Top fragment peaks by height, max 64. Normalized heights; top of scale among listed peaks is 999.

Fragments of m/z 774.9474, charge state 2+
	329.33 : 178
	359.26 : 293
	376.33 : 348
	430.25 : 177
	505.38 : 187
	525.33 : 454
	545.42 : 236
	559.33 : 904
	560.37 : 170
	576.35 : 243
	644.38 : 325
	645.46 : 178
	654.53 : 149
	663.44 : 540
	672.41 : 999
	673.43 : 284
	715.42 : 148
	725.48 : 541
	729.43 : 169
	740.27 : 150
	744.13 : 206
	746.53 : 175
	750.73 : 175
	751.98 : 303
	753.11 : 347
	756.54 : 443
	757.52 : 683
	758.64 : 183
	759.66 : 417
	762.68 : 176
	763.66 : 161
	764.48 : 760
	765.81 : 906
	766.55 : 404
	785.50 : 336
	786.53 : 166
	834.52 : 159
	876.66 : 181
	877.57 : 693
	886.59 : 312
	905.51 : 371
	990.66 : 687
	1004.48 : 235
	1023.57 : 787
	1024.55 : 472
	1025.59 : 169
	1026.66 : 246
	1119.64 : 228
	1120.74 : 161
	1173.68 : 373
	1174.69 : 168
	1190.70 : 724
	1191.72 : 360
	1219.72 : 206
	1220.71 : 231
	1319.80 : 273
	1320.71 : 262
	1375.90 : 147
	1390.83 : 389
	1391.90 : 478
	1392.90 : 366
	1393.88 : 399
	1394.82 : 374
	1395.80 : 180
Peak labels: 359.26 b1 | 376.33 y1 | 430.25 b2 | 505.38 y2 | 559.33 b3 | 560.37 b3 13C | 576.35 y3 | 654.53 b4-H2O | 663.44 y4 | 672.41 b4 | 673.43 b4 13C | 746.53 y5-H2O | 764.48 y5 | 765.81 precursor-H2O^2 | 785.50 b5 | 786.53 b5 13C | 877.57 y6 | 886.59 b6 | 990.66 y7 | 1026.66 b8-H2O | 1119.64 y8 | 1120.74 y8 13C | 1173.68 b9 | 1174.69 b9 13C | 1190.70 y9 | 1191.72 y9 13C
Leading candidate: [+229.1629]-EAELLTSAEK[+229.1629] (prob. 99%)
PTMs: a TMT 6/10/11-plex tag on the N-terminus and a TMT 6/10/11-plex tag on K10
Chemical formula: C62[13C]8H119N13[15N]2O23
Monoisotopic mass: 1547.8812 Da
Intensity explained: 48%
Backbone bonds with an ion: 9 of 9
Protein: Mitotic checkpoint serine/threonine-protein kinase BUB1 beta (BUB1B, O60566)
Location: 429-438
Neutral mass: 1547.880 Da

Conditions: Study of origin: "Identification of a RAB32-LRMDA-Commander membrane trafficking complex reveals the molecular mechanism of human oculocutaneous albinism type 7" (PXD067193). Derived from Homo sapiens. Sample details: material: GFP-trap pulldown from cultured cells; treatment: GFP-trap pull-down; method: TMT 10plex, high-pH fractionated, SPS-MS3, Proteome Discoverer result file. The digest was prepared with trypsin. Fragmentation method: CID. Fragment m/z values are accurate only to about 0.5.